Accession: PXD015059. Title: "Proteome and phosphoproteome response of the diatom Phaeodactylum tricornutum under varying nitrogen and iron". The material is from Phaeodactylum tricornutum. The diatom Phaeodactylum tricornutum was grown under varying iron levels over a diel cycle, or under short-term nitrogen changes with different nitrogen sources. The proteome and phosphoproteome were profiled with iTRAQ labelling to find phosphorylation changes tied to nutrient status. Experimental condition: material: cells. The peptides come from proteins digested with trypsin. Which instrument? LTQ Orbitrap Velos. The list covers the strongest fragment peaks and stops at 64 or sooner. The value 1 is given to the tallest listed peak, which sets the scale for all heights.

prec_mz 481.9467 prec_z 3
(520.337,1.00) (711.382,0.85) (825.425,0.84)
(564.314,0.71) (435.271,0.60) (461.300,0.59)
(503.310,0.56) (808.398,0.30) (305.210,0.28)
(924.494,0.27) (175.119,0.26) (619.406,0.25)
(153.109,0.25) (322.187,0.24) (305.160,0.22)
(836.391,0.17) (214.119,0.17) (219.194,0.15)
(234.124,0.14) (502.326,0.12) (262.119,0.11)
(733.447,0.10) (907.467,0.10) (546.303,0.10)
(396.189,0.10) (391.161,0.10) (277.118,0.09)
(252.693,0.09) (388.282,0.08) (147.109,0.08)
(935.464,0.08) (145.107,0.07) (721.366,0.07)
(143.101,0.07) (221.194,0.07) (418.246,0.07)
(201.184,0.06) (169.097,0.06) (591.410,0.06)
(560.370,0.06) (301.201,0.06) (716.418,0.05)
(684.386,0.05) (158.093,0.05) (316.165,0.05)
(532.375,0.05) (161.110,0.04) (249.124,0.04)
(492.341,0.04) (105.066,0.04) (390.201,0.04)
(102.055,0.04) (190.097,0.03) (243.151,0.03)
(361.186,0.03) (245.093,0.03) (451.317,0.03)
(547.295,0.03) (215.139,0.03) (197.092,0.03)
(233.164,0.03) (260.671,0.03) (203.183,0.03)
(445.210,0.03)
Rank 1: SK[iTRAQ8plex]VNFEIFR, probability 0.99
Modifications: an iTRAQ 8-plex tag on K2
Precursor mass error: -0.4 ppm
Protein match: Iron starvation induced protein (ISIP2A, B7FYL2)
Position in protein: 344-352
Species: Phaeodactylum tricornutum
Neutral mass: 1442.818 Da
Residues the ladder does not order: S1-K2
Identified fragments: y1 = 175.119 | y2 = 322.187 | y3 = 435.271 | y4 = 564.314 | y5 = 711.382 | y6 = 825.425 | y7 = 924.494 | b2 = 520.337 | b2++ = 260.671 | b3 = 619.406 | b4 = 733.447 | y1-NH3 = 158.093 | y2-NH3 = 305.160 | y3-NH3 = 418.246 | y4-H2O = 546.303 | y6-NH3 = 808.398 | y7-NH3 = 907.467 | b2-H2O = 502.326 | b2-NH3 = 503.310 | b3-H2O++ = 301.201 | b4-NH3 = 716.418 | a2 = 492.341 | a3 = 591.410 | int VN = 214.119 | int NF-CO = 234.124 | int FE-CO = 249.124 | int NF = 262.119 | int FE = 277.118 | int VNF = 361.186 | int FEI = 390.201 | int NFE = 391.161 | int K[iTRAQ8plex]V = 532.375 | E immonium = 102.055 | tag ion = 305.210